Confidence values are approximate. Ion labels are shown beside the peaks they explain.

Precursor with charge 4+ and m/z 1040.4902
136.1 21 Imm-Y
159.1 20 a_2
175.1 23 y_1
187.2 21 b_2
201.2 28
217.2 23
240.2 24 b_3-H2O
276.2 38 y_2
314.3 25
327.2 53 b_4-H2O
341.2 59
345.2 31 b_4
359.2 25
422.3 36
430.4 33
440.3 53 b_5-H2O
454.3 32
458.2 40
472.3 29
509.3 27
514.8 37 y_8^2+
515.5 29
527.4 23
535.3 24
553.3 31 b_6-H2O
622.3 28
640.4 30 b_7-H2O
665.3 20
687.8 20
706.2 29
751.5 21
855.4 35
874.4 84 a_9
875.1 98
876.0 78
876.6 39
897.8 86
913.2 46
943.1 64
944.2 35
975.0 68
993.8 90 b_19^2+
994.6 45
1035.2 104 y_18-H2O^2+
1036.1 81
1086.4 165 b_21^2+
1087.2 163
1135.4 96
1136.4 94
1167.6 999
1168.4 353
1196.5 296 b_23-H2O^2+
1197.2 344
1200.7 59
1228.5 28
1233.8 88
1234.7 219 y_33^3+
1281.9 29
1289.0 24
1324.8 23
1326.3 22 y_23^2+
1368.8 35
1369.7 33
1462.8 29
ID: VSASILSPFGFEGESSYQVSVTHPCSESCDLKPREETR
Reliability: 0.99
Could also be: none found
PTMs: none
Precursor mass error: +0.2 ppm
Intensity explained: 27%
Source protein: Microtubule-actin cross-linking factor 1, isoforms 1/2/3/4 (Macf1, Q9QXZ0)
Protein positions: 2841-2878
Organism: Mus musculus
Order not shown by the fragments: V1-S2, A3-S4, L6-S15, S16-V19, S20-V21, T22-D30, L31-E36

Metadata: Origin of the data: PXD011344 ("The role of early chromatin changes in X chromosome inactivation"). Taxon: Mus musculus. Experimental condition: strain: TX1072 female embryonic stem cell line or derived clone; material: embryonic stem cell nuclear extract; extract: anti-FLAG immunoprecipitation, on-bead digest. The digesting enzyme was trypsin. Precursors were fragmented using HCD; instrument: Orbitrap Fusion. Fragment tolerance: 0.5 m/z.